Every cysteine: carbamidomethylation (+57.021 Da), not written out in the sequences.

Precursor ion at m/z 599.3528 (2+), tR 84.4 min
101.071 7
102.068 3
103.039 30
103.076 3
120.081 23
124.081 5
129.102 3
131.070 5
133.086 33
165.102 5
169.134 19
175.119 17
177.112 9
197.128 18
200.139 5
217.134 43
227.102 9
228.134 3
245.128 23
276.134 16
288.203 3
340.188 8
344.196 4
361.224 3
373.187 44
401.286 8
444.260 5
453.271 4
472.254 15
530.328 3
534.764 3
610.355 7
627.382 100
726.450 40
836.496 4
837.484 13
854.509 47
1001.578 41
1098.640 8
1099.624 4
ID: VPFQVPEILR
P(correct): 0.99
Formula: C57H92N14O14 | Calculated mass: 1196.6917 Da | Matched intensity: 84% | Protein: ATP-dependent RNA helicase DHX30 (DHX30, Q7L2E3) | Position in protein: 804-813 | Taxon: Homo sapiens | Neutral mass: 1196.691 Da | Residues whose order the peaks leave open: none
Marked peaks:
  175.119 y1
  288.203 y2
  401.286 y3
  530.328 y4
  627.382 y5
  726.450 y6
  854.509 y7
  1001.578 y8
  1098.640 y9
  197.128 b2
  344.196 b3
  472.254 b4
  610.355 y5-17
  836.496 y7-18
  837.484 y7-17
  169.134 a2
  444.260 a4
  200.139 int(QV-28)
  217.134 int(PF-28)
  227.102 int(PE)
  228.134 int(QV)
  245.128 int(PF)
  276.134 int(FQ)
  340.188 int(PEI)
  373.187 int(PFQ)
  453.271 int(PEIL)
  101.071 Imm-Q
  120.081 Imm-F

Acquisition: organism=Homo sapiens. Sample conditions: material: primary macrophages; treatment: influenza A virus infection (H3N2 Udorn); time: 6 h; extract: phosphopeptide enrichment (iron affinity); method: Q Exactive positive DDA top10 HCD, 110 min gradient. MS/MS fragmentation: HCD.